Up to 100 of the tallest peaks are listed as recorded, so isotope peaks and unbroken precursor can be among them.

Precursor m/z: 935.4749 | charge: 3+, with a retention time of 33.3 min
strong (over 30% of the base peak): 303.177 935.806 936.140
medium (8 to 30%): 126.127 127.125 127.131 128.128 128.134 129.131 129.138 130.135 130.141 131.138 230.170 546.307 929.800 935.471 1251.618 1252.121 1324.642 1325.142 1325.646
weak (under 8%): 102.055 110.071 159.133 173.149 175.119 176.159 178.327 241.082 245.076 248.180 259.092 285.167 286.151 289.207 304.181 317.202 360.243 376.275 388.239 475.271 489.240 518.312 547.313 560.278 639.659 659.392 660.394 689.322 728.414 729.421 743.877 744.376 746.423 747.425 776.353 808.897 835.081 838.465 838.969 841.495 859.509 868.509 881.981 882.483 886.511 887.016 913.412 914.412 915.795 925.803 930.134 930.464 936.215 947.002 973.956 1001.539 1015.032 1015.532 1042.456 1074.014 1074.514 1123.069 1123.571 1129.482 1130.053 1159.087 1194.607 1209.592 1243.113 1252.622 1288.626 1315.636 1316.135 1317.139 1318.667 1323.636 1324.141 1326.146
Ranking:
1. [TMT6plex]-SASALSISGGEEK[TMT6plex]SEHSEAADQR	0.99
Modifications: a TMT 6/10/11-plex tag on the N-terminus and a TMT 6/10/11-plex tag on K13
Formula: C109[13C]8H192N32[15N]2O45
Monoisotopic mass: 2803.3990 Da
Precursor mass error: +1.4 ppm
Share of listed intensity explained: 61%
Measured neutral mass: 2803.403 Da
Labelled peaks: immonium E (102.06) | immonium H (110.07) | tag reporter (126.13) | tag reporter (127.13) | tag reporter (127.13) | tag reporter (128.13) | tag reporter (128.13) | tag reporter (129.13) | tag reporter (129.14) | tag reporter (130.14) | tag reporter (130.14) | tag reporter (131.14) | y(1) (175.12) | intact tag (230.17) | internal EE-H2O (241.08) | internal EE (259.09) | y(2)-H2O (285.17) | y(2)-NH3 (286.15) | a(1) (289.21) | y(2) (303.18) | y(2) isotope (304.18) | b(1) (317.20) | a(2) (360.24) | b(2) (388.24) | b(3) (475.27) | y(4) (489.24) | a(4) (518.31) | b(4) (546.31) | b(4) isotope (547.31) | y(5) (560.28) | b(5) (659.39) | b(5) isotope (660.39) | y(6) (689.32) | b(6)-H2O (728.41) | b(6)-H2O isotope (729.42) | y(11)(2+) (743.88) | y(11)(2+) isotope (744.38) | b(6) (746.42) | b(6) isotope (747.43) | y(7) (776.35) | b(13)(2+) (838.47) | b(13)(2+) isotope (838.97) | b(7)-H2O (841.50) | b(7) (859.51) | b(14)(2+) (881.98) | b(14)(2+) isotope (882.48) | y(8) (913.41) | y(8) isotope (914.41) | precursor-NH3(3+) (929.80) | precursor-NH3(3+) isotope (930.13) | precursor-NH3(3+) 2nd isotope (930.46) | precursor(3+) (935.47) | b(16)(2+) (1015.03) | b(16)(2+) isotope (1015.53) | y(9) (1042.46) | b(18)(2+) (1123.07) | b(18)(2+) isotope (1123.57) | y(10) (1129.48) | y(19)(2+) (1130.05) | b(21)(2+) (1251.62) | b(21)(2+) isotope (1252.12) | b(21)(2+) 2nd isotope (1252.62) | b(12) (1318.67)

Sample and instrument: Sample origin: Mus musculus. Sample conditions: strain: C57BL/6J; material: quadriceps muscle; extract: TiO2 phosphopeptide enrichment (acetyl-lysine flow-through); sex: female; mixed groups: young, aged, aged + Corylin, pooled reference. Peptides were produced with trypsin as the protease. The mass spectrometer was Orbitrap Fusion Lumos.